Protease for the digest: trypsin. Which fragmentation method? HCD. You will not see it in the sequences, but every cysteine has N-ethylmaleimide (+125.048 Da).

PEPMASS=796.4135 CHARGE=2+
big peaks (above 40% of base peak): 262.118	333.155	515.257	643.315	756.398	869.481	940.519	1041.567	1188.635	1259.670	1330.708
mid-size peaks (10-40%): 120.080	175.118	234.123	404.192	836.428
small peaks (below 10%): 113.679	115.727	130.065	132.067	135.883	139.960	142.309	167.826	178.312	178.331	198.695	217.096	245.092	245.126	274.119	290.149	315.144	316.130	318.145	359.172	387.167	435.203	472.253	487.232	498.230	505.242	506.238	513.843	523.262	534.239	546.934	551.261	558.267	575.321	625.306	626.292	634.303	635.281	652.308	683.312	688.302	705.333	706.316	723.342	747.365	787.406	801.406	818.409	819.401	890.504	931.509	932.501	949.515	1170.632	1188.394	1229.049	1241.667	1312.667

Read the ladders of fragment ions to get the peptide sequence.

The precursor at m/z 796.4135, charge 2+, has a neutral mass of 1590.812 Da.

y ladder as read from the C-terminus, with water plus a proton (19.018) as the base:
y1 175.118: +156.100 = R
y2 290.149: +115.031 = D
y4 515.257: +225.108 = a gap that could be P + Q
y5 643.315: +128.058 = Q
y6 756.398: +113.083 = L/I
y7 869.481: +113.083 = L/I
y8 940.519: +71.038 = A
y9 1041.567: +101.048 = T
y10 1188.635: +147.068 = F
y11 1259.670: +71.035 = A
y12 1330.708: +71.038 = A
Subtract the last y ion from the whole peptide (MH+): 261.11 = a gap that could be F + N

b series, read from the N-terminus, beginning at a proton (1.007):
b2 262.118: +261.111 = a gap that could be F + N
b3 333.155: +71.037 = A
b4 404.192: +71.037 = A
b5 551.261: +147.069 = F
b6 652.308: +101.047 = T
b7 723.342: +71.034 = A
b8 836.428: +113.086 = L/I
b9 949.515: +113.087 = L/I

From these steps alone: {261.111}AAFTALLQ{225.108}DR. Mass does not tell L from I, so L stands for either.

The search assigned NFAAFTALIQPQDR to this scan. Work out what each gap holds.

NF weighs 261.111, for the gap of 261.111.
PQ weighs 225.111, for the gap of 225.108.
Calculated mass 1590.815 Da; observed 1590.812 Da.

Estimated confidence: confident, 99%
Peak annotations: F immonium = 120.08; y1 = 175.12; a2 = 234.12; b2-NH3 = 245.09; b2 = 262.12; y2 = 290.15; b3-H2O = 315.14; b3-NH3 = 316.13; b3 = 333.16; b4-NH3 = 387.17; b4 = 404.19; y4-NH3 = 498.23; y4 = 515.26; a5 = 523.26; b5-NH3 = 534.24; b5 = 551.26; y5-H2O = 625.31; y5-NH3 = 626.29; b6-H2O = 634.30; b6-NH3 = 635.28; y5 = 643.32; b6 = 652.31; b7-H2O = 705.33; b7-NH3 = 706.32; b7 = 723.34; y6 = 756.40; prec-H2O^2 = 787.41; b8-NH3 = 819.40; b8 = 836.43; y7 = 869.48; b9-H2O = 931.51; y8 = 940.52; b9 = 949.52; y9 = 1041.57; y10-H2O = 1170.63; y10 = 1188.64; y11-H2O = 1241.67; y11 = 1259.67; y12 = 1330.71